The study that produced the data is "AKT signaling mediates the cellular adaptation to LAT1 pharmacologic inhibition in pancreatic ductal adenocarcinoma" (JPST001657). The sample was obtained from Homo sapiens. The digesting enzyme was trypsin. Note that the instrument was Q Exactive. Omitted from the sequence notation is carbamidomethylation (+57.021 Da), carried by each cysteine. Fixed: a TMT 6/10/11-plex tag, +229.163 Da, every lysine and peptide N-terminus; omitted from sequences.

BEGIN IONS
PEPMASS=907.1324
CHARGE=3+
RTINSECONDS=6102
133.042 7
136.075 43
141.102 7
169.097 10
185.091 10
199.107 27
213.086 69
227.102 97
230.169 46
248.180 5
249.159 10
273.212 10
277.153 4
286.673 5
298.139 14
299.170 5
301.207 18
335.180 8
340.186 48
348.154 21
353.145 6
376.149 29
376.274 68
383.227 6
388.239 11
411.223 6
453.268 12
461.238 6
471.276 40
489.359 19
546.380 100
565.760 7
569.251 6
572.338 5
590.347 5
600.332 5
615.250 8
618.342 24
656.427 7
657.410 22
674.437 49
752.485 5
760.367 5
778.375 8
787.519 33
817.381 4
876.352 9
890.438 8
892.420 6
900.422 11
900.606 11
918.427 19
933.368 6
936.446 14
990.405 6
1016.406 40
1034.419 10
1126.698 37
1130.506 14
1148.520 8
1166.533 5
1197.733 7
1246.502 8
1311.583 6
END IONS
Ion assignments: 133.042 = C(cam) immonium; 136.075 = Y immonium; 141.102 = internal AP-CO; 169.097 = internal AP; 185.091 = internal PD-CO; 199.107 = internal TP; 213.086 = internal PD; 227.102 = internal PE; 230.169 = whole tag; 249.159 = internal YI-CO; 273.212 = a1; 277.153 = internal YI; 298.139 = internal APE; 299.170 = internal LQG; 301.207 = b1; 340.186 = internal PEI; 376.149 = internal PDY; 376.274 = y1; 388.239 = b2; 411.223 = internal IAPE; 453.268 = internal PEIL; 471.276 = b3-H3PO4; 489.359 = y2; 546.380 = y3; 569.251 = b3; 618.342 = b4-H3PO4; 656.427 = y4-H2O; 657.410 = y4-NH3; 674.437 = y4; 778.375 = b5-H3PO4; 787.519 = y5; 876.352 = b5; 900.606 = y6; 933.368 = b6; 936.446 = b7-H3PO4; 1016.406 = b7-H2O; 1034.419 = b7; 1126.698 = y8; 1148.520 = b9-H3PO4; 1197.733 = y9; 1246.502 = b9; 1311.583 = b10-H3PO4
Plausible peptides:
1. AST(ph)FCGTPDYIAPEILQGLK 0.95
2. AS(ph)TFCGTPDYIAPEILQGLK 0.05
The peaks do not settle the modification site.
Monoisotopic mass: 2718.3746 Da
Mass error: +0.3 ppm
Share of listed intensity explained: 86%
Organism: Homo sapiens
Precursor neutral mass: 2718.375 Da
Stretches of unproven order: F4-C5, P8-D9, Y10-I11, P13-E14